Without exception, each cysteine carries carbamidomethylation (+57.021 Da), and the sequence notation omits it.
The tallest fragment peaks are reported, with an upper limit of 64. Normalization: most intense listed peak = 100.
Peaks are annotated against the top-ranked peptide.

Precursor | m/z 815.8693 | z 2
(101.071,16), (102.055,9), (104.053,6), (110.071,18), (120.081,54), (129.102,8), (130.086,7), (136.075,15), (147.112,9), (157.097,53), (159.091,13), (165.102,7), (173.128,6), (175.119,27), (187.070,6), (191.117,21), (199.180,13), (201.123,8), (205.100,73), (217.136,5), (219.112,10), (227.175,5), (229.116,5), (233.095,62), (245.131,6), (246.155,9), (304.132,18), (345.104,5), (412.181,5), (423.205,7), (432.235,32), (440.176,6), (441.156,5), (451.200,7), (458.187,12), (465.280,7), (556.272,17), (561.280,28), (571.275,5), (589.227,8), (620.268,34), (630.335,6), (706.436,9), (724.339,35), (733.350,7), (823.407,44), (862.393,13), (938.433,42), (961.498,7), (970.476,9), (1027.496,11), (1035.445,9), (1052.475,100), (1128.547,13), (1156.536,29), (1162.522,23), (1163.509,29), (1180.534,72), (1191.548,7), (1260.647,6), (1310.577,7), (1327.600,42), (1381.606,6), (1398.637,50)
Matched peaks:
175.12: y1 +R
246.16: y2 +A
432.24: y3 +W
561.28: y4 +E
724.34: y5 +Y
823.41: y6 +V
938.43: y7 +D
1052.48: y8 +N
1180.53: y9 +Q
1327.60: y10 +F
1398.64: y11 +A
233.10: b2 +TM
304.13: b3 +A
451.20: b4 +F
1035.45: y8-NH3
1162.52: y9-H2O
1163.51: y9-NH3
1310.58: y10-NH3
1381.61: y11-NH3
205.10: a2
423.21: a4
191.12: AF-CO internal
219.11: AF internal
101.07: imm Q
102.06: imm E
104.05: imm M
120.08: imm F
136.08: imm Y
159.09: imm W
ID: TMAFQNDVYEWAR
Reliability: 99%
Close rivals: -
Calculated mass: 1629.7246 Da
Mass error: -0.3 ppm
Intensity explained: 70%
Cleavages seen: 11 of 12
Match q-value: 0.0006
Observed mass: 1629.724 Da
Cleavage: one end was not made by the enzyme
Order not shown by the fragments: T1-M2

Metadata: The sample was prepared from Homo sapiens. Digestion enzyme: trypsin. Instrument = Q Exactive. Note that fragments of known charge are reported as if singly charged.